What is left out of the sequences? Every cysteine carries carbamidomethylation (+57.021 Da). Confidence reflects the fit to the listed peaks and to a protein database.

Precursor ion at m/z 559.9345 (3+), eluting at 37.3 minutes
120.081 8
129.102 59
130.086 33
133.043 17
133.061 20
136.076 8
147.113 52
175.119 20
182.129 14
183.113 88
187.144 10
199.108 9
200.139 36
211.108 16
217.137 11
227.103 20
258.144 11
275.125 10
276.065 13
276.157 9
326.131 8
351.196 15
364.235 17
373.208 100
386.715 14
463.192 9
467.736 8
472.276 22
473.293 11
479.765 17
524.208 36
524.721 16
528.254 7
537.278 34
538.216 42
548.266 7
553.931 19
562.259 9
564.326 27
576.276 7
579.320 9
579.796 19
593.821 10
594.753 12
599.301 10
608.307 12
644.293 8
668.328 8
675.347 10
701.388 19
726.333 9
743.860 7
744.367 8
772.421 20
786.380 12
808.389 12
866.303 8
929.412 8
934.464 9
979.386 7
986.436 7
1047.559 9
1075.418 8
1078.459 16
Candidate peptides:
1. QVDCQLN[-17.0265]DHIVPEK (confidence 70%)
2. something unlisted (confidence 30%)
Measured neutral mass: 1676.782 Da
Fragment matches:
| m/z | ion |
|---|---|
| 129.10 | y1-H2O |
| 130.09 | y1-NH3 |
| 133.04 | imm(C(cam)) |
| 147.11 | y1 |
| 200.14 | a2 |
| 211.11 | b2-NH3 |
| 258.14 | y2-H2O |
| 276.16 | y2 |
| 326.13 | b3-NH3 |
| 373.21 | y3 |
| 463.19 | internal-LN[-17.0265]DH |
| 467.74 | y8 2+ |
| 472.28 | y4 |
| 538.22 | b9-H2O 2+ |
| 553.93 | parent-H2O 3+ |
| 579.80 | y10-NH3 2+ |
| 594.75 | b10-H2O 2+ |
| 644.29 | b11-H2O 2+ |
| 668.33 | y11 2+ |
| 726.33 | b6-H2O |
| 934.46 | y8 |
| 1047.56 | y9 |
| 1075.42 | b9-H2O |

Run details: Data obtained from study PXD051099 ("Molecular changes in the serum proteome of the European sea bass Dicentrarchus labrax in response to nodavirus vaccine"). This sample is of Dicentrarchus labrax origin. Conditions of this sample: material: blood serum. Protease: trypsin. Instrument for these spectra: Orbitrap Exploris 480.